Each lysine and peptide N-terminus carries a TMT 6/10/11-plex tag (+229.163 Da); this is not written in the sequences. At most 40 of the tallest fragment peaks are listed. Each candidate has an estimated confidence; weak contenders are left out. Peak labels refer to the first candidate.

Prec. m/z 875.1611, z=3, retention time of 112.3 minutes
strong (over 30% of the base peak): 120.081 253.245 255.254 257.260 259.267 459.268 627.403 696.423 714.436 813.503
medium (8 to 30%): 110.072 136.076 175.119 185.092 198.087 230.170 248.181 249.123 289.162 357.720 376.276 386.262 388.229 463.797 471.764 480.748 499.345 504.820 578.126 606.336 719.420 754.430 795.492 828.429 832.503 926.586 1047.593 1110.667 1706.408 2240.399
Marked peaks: 175.119 y1 | 289.162 y2 | 388.229 y3 | 459.268 y4 | 606.336 y5 | 719.420 y6 | 832.503 y7 | 1047.593 y9 | 386.262 b2 | 499.345 b3 | 627.403 b4 | 714.436 b5 | 813.503 b6 | 926.586 b7 | 696.423 b5-H2O | 795.492 b6-H2O | 1110.667 b9-H2O | 249.123 int(TF) | 120.081 imm(F) | 230.170 intact tag
Peptide matches:
* GVIQSVLTTFEATSQLLFAVNR | very high
Modified residues: only the fixed ones
Mass error: +1.2 ppm
Backbone bonds with an ion: 14 of 21
Source protein: HECT-type E3 ubiquitin transferase (KIW84_022051, A0A9D4YBI5)
Position in protein: 1149-1170
Protein's organism: Pisum sativum
Precursor neutral mass: 2622.461 Da
Order not fixed by the main ion series: G1-V2, T8-T13, S14-Q15

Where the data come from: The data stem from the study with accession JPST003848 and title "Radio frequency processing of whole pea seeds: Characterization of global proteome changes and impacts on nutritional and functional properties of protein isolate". In terms of species, the sample is from Lathyrus oleraceus subsp. oleraceus. Sample conditions: material: seed protein isolate. The digest was prepared with trypsin. Spectra from Q Exactive.